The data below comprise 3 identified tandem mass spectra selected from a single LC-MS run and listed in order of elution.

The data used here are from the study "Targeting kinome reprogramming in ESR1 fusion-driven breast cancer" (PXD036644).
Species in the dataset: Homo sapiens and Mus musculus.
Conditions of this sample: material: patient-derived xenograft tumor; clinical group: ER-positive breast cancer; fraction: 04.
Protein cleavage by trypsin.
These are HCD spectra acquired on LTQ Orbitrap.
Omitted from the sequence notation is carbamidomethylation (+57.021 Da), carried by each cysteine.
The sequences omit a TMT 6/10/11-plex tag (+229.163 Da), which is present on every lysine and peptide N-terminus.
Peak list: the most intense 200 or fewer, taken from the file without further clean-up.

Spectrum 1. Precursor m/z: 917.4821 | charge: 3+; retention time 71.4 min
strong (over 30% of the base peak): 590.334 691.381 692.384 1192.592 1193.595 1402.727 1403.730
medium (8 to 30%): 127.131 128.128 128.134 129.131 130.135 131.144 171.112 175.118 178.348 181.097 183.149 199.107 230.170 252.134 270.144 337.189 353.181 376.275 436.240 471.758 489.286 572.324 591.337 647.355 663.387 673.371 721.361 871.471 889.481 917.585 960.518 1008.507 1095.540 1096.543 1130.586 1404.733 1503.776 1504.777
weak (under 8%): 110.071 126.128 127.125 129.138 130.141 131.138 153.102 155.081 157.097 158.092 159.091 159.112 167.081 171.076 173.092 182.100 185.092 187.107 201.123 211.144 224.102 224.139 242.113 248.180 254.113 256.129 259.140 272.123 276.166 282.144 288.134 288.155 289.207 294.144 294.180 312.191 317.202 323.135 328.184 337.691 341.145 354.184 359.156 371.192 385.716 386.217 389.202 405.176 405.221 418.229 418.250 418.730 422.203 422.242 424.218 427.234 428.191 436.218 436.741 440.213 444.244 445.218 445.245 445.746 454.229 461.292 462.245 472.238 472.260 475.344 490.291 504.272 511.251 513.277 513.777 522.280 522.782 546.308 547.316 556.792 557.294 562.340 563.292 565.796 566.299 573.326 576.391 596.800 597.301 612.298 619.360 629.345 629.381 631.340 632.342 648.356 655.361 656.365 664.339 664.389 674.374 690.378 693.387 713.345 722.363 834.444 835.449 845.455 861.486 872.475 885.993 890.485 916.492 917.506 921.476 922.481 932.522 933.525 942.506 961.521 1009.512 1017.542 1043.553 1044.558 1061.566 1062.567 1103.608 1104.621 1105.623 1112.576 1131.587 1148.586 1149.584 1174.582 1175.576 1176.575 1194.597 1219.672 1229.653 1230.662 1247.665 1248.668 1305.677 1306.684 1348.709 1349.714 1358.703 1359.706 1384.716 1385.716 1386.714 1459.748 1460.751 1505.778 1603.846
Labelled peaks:
- 126.128: reporter ion
- 127.125: reporter ion
- 127.131: reporter ion
- 128.128: reporter ion
- 128.134: reporter ion
- 129.131: reporter ion
- 129.138: reporter ion
- 130.135: reporter ion
- 130.141: reporter ion
- 131.138: reporter ion
- 131.144: reporter ion
- 155.081: internal TA-H2O
- 157.097: internal PS-CO
- 158.092: y_1-NH3
- 159.091: W immonium
- 159.112: internal SV-CO
- 167.081: internal PS-H2O
- 171.112: internal LG
- 173.092: internal TA
- 175.118: y_1
- 181.097: internal TP-H2O
- 182.100: internal TP-H2O iso1
- 183.149: internal PI-CO
- 185.092: internal PS
- 187.107: internal SV
- 199.107: internal TP
- 201.123: internal VT
- 211.144: internal PI
- 230.170: whole tag
- 252.134: internal PTA-H2O
- 254.113: internal PSS-H2O
- 259.140: y_2-NH3
- 270.144: internal PTA
- 272.123: internal PSS
- 276.166: y_2
- 288.134: internal TW
- 288.155: internal TSV
- 289.207: a_1
- 294.180: internal TPI-H2O
- 312.191: internal TPI
- 317.202: b_1
- 359.156: internal PSSS
- 371.192: internal ATTP
- 389.202: internal TSVT
- 418.250: b_2
- 445.218: y_3-NH3
- 461.292: a_3
- 462.245: y_3
- 472.238: internal PSSSL
- 489.286: b_3
- 490.291: b_3 iso1
- 557.294: internal PTATSV
- 562.340: a_4
- 563.292: y_4
- 572.324: b_4-H2O
- 573.326: b_4-H2O iso1
- 590.334: b_4
- 591.337: b_4 iso1
- 596.800: y_11^2+
- 597.301: y_11^2+ iso1
- 663.387: a_5
- 664.339: y_5
- 664.389: a_5 iso1
- 673.371: b_5-H2O
- 674.374: b_5-H2O iso1
- 691.381: b_5
- 692.384: b_5 iso1
- 693.387: b_5 iso2
- 721.361: y_6
- 722.363: y_6 iso1
- 834.444: y_7
- 835.449: y_7 iso1
- 861.486: a_7
- 871.471: b_7-H2O
- 872.475: b_7-H2O iso1
- 889.481: b_7
- 890.485: b_7 iso1
- 921.476: y_8
- 922.481: y_8 iso1
- 932.522: a_8
- 933.525: a_8 iso1
- 942.506: b_8-H2O
- 960.518: b_8
- 961.521: b_8 iso1
- 1008.507: y_9
- 1009.512: y_9 iso1
- 1043.553: b_9-H2O
- 1044.558: b_9-H2O iso1
- 1061.566: b_9
- 1062.567: b_9 iso1
- 1095.540: y_10
- 1096.543: y_10 iso1
- 1130.586: b_10-H2O
- 1131.587: b_10-H2O iso1
- 1148.586: b_10
- 1149.584: b_10 iso1
- 1174.582: y_11-H2O
- 1175.576: y_11-NH3
- 1176.575: y_11-NH3 iso1
- 1192.592: y_11
- 1193.595: y_11 iso1
- 1194.597: y_11 iso2
- 1219.672: a_11
- 1229.653: b_11-H2O
- 1230.662: b_11-H2O iso1
- 1247.665: b_11
- 1248.668: b_11 iso1
- 1305.677: y_12
- 1306.684: y_12 iso1
- 1348.709: b_12
- 1349.714: b_12 iso1
- 1384.716: y_13-H2O
- 1385.716: y_13-H2O iso1
- 1386.714: y_13-H2O iso2
- 1402.727: y_13
- 1403.730: y_13 iso1
- 1404.733: y_13 iso2
- 1503.776: y_14
- 1504.777: y_14 iso1
- 1505.778: y_14 iso2
Best candidate: STATTPTATSVTPIPSSSLGTTWTR
Confidence: very strong
Lower-ranked matches: none close
Mods: only the fixed ones; Precursor mass error: -3.4 ppm; Source protein: Mucin-5B (MUC5B, Q9HC84); Position in protein: 1970-1994

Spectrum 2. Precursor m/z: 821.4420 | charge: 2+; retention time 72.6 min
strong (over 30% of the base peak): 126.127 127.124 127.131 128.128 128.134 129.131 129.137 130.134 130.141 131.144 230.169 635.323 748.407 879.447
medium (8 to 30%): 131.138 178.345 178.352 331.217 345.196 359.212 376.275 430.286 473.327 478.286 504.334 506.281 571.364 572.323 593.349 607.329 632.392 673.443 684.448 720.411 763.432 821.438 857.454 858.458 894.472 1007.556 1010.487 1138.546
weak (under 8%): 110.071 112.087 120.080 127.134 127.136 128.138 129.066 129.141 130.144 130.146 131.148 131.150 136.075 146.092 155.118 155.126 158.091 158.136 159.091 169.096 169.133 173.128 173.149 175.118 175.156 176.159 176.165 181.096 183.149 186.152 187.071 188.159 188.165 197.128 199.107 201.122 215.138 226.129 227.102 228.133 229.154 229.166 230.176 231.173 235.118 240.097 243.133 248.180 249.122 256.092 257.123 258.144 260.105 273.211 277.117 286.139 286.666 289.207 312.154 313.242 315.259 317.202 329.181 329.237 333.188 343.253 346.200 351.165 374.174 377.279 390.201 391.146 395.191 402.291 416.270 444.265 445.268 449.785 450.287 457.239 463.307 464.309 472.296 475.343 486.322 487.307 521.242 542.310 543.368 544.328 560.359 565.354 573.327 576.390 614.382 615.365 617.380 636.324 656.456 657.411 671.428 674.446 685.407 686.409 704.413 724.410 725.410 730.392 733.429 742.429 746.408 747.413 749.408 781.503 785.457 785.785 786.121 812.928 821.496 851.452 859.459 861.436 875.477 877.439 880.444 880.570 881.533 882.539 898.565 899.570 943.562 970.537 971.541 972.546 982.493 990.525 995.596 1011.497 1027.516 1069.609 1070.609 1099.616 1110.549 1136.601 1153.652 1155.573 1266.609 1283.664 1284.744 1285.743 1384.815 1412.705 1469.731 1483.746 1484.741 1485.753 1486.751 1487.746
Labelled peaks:
- 120.080: F immonium
- 126.127: reporter ion
- 127.124: reporter ion
- 127.131: reporter ion
- 127.134: reporter ion
- 127.136: reporter ion
- 128.128: reporter ion
- 128.134: reporter ion
- 128.138: reporter ion
- 129.131: reporter ion
- 129.137: reporter ion
- 129.141: reporter ion
- 130.134: reporter ion
- 130.141: reporter ion
- 130.144: reporter ion
- 130.146: reporter ion
- 131.138: reporter ion
- 131.144: reporter ion
- 131.148: reporter ion
- 131.150: reporter ion
- 215.138: internal EL-CO
- 230.169: whole tag
- 231.173: whole tag iso1
- 243.133: internal EL
- 249.122: internal FE-CO
- 257.123: internal QQ
- 260.105: internal MQ
- 277.117: internal FE
- 331.217: a_1
- 359.212: b_1
- 374.174: internal ELM
- 376.275: y_1
- 377.279: y_1 iso1
- 390.201: internal FEL
- 391.146: internal MMQ
- 478.286: a_2
- 486.322: y_2-H2O
- 487.307: y_2-NH3
- 504.334: y_2
- 506.281: b_2
- 521.242: internal FELM
- 607.329: a_3
- 614.382: y_3-H2O
- 615.365: y_3-NH3
- 632.392: y_3
- 635.323: b_3
- 636.324: b_3 iso1
- 720.411: a_4
- 730.392: b_4-H2O
- 746.408: y_4-NH3
- 748.407: b_4
- 749.408: b_4 iso1
- 763.432: y_4
- 812.928: p-NH3^2+
- 821.438: p^2+
- 851.452: a_5
- 861.436: b_5-H2O
- 877.439: y_5-NH3
- 879.447: b_5
- 880.444: b_5 iso1
- 894.472: y_5
- 982.493: a_6
- 990.525: y_6-NH3
- 1007.556: y_6
- 1010.487: b_6
- 1011.497: b_6 iso1
- 1110.549: a_7
- 1136.601: y_7
- 1138.546: b_7
- 1266.609: b_8
- 1283.664: y_8
Best candidate: EFELMMQQK
Confidence: very strong
Lower-ranked matches: none close
Mods: only the fixed ones; Precursor mass error: +1.4 ppm; Source protein: Guanylate-binding protein 2 (Gbp2, Q9Z0E6); Position in protein: 510-518

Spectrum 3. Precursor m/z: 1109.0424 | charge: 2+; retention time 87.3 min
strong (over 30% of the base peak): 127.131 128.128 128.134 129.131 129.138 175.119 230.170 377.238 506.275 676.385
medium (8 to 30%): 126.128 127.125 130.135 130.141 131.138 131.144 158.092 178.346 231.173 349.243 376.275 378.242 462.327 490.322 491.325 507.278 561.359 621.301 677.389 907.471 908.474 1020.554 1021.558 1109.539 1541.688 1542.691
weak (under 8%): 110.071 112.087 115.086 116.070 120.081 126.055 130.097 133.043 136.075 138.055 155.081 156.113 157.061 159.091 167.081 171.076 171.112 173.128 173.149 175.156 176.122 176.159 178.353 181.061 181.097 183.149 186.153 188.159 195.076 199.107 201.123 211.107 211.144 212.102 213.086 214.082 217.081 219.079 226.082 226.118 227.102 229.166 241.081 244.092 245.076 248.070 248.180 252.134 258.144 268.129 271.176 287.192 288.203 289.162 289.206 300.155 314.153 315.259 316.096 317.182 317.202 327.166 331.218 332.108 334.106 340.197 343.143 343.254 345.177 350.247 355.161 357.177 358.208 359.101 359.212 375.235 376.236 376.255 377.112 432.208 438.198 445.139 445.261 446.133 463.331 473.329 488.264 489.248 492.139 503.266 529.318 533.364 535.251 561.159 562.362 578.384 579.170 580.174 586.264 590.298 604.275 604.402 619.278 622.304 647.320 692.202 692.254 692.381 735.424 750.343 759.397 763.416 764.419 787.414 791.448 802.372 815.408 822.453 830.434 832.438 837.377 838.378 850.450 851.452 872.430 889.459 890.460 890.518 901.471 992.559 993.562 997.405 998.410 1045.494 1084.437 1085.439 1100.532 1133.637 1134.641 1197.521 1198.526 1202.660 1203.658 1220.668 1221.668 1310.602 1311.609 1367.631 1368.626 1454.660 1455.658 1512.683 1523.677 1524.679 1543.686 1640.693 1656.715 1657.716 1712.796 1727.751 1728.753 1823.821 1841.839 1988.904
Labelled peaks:
- 112.087: R-NH3 immonium
- 120.081: F immonium
- 126.128: reporter ion
- 127.125: reporter ion
- 127.131: reporter ion
- 128.128: reporter ion
- 128.134: reporter ion
- 129.131: reporter ion
- 129.138: reporter ion
- 130.135: reporter ion
- 130.141: reporter ion
- 131.138: reporter ion
- 131.144: reporter ion
- 133.043: C(cam) immonium
- 158.092: y_1-NH3
- 171.112: internal GL
- 173.128: internal LS-CO
- 175.119: y_1
- 176.122: y_1 iso1
- 201.123: internal LS
- 217.081: internal SE
- 219.079: internal MS
- 230.170: whole tag
- 231.173: whole tag iso1
- 245.076: internal ED
- 248.070: internal SC
- 258.144: internal SGL
- 271.176: y_2-NH3
- 288.203: y_2
- 289.206: y_2 iso1
- 300.155: internal LAD
- 316.096: internal DMS-H2O
- 332.108: internal SED
- 334.106: internal DMS
- 345.177: internal SSGL
- 349.243: a_1
- 350.247: a_1 iso1
- 358.208: y_3-NH3
- 359.101: internal CSE-H2O
- 359.212: y_3-NH3 iso1
- 375.235: y_3
- 376.236: y_3 iso1
- 377.112: internal CSE
- 377.238: b_1
- 378.242: b_1 iso1
- 462.327: a_2
- 463.331: a_2 iso1
- 488.264: y_4-H2O
- 489.248: y_4-NH3
- 490.322: b_2
- 491.325: b_2 iso1
- 492.139: internal CSED
- 506.275: y_4
- 507.278: y_4 iso1
- 533.364: a_3
- 561.359: b_3
- 562.362: b_3 iso1
- 604.275: y_5-NH3
- 621.301: y_5
- 622.304: y_5 iso1
- 676.385: b_4
- 677.389: b_4 iso1
- 735.424: a_5
- 750.343: y_6
- 763.416: b_5
- 764.419: b_5 iso1
- 822.453: a_6
- 832.438: b_6-H2O
- 837.377: y_7
- 838.378: y_7 iso1
- 850.450: b_6
- 851.452: b_6 iso1
- 889.459: b_7-H2O
- 890.460: b_7-H2O iso1
- 907.471: b_7
- 908.474: b_7 iso1
- 992.559: a_8
- 993.562: a_8 iso1
- 997.405: y_8
- 998.410: y_8 iso1
- 1020.554: b_8
- 1021.558: b_8 iso1
- 1084.437: y_9
- 1085.439: y_9 iso1
- 1100.532: p-NH3^2+
- 1133.637: b_9
- 1134.641: b_9 iso1
- 1197.521: y_10
- 1198.526: y_10 iso1
- 1202.660: b_10-H2O
- 1203.658: b_10-H2O iso1
- 1220.668: b_10
- 1221.668: b_10 iso1
- 1310.602: y_11
- 1311.609: y_11 iso1
- 1367.631: y_12
- 1454.660: y_13
- 1523.677: y_14-H2O
- 1541.688: y_14
- 1656.715: y_15
- 1727.751: y_16
- 1823.821: y_17-NH3
Best candidate: FLADSSGLLSCSEDMSIR
Confidence: very strong
Lower-ranked matches: none close
Mods: only the fixed ones; Precursor mass error: +2.1 ppm